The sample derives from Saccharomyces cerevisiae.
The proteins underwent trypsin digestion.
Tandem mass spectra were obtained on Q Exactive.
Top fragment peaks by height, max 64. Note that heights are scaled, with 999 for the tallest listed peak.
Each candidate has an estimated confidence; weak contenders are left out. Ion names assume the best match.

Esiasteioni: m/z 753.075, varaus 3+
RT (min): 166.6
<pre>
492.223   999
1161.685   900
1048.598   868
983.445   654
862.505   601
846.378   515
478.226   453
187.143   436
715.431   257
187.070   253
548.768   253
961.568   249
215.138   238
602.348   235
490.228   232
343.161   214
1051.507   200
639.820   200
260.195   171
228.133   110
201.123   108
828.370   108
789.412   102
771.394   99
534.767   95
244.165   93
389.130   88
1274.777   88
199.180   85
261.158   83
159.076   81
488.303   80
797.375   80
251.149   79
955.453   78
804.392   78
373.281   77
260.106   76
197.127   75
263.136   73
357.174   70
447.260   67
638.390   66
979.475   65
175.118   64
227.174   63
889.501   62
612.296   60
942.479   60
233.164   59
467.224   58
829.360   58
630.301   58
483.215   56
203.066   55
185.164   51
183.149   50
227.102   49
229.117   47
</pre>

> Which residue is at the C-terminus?
Lysine (K)

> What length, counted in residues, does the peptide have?
Number of residues: 20.

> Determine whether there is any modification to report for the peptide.
No reportable modification.

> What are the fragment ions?
260.195 = y_2 +LK; 373.281 = y_3 +I; 187.143 = y_3²⁺; 488.303 = y_4 +D; 602.348 = y_5 +N; 715.431 = y_6 +I; 862.505 = y_7 +F; 961.568 = y_8 +V; 1048.598 = y_9 +S; 1161.685 = y_10 +L; 1274.777 = y_11 +I; 187.070 = b_2 +AD; 389.130 = b_4 +SD; 630.301 = b_6 +KL; 846.378 = b_8 +SE; 983.445 = b_9 +H; 492.223 = b_9²⁺; 548.768 = b_10²⁺ +I; 612.296 = b_6-H2O; 828.370 = b_8-H2O; 829.360 = b_8-NH3; 483.215 = b_9-H2O²⁺; 639.820 = b_12-H2O²⁺; 159.076 = a_2; 199.180 = internal-IL-CO; 201.123 = internal-LS; 203.066 = internal-DS; 227.174 = internal-IL; 228.133 = internal-IN; 229.117 = internal-DI; 233.164 = internal-FI-CO; 251.149 = internal-HI; 261.158 = internal-FI; 343.161 = internal-IND; 447.260 = internal-LSVF; 467.224 = internal-LSEH; 490.228 = internal-FIND

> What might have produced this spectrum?
ADSDKLSEHILSVFINDILK
Conf.: 0.99
Other candidates: none